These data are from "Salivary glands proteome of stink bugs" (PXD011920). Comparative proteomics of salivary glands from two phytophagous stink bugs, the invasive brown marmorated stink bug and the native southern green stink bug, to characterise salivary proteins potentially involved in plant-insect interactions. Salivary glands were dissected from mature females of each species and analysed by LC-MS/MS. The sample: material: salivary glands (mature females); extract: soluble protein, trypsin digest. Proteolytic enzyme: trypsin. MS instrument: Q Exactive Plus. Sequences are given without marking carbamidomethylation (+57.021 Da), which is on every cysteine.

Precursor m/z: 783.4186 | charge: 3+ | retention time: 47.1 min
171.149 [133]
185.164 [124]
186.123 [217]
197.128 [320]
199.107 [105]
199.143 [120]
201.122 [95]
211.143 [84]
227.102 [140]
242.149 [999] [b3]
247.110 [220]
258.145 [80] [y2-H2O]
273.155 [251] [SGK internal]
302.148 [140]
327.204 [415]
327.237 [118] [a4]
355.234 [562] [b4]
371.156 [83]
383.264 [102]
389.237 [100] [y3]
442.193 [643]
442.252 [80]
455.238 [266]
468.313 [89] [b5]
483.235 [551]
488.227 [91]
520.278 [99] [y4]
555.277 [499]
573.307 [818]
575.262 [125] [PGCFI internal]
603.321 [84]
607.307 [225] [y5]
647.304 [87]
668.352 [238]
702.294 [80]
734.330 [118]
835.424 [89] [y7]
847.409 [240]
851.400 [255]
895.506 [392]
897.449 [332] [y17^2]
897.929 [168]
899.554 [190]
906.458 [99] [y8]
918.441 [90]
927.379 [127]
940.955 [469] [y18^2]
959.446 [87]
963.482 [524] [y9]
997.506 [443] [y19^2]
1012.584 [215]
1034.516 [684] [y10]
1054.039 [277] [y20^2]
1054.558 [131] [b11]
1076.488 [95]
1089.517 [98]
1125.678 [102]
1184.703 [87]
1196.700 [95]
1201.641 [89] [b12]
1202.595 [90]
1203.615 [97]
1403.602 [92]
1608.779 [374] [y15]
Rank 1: AAVLISGKPGCFIAGADISMLEK (99%)
PTMs: only the fixed ones | Calculated monoisotopic mass: 2347.2280 Da | Error: +2.6 ppm | Bonds covered: 14 of 22 | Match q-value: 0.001 | Order not shown by the fragments: A1-V3, G7-K8, P9-C11, D17-I18, L21-K23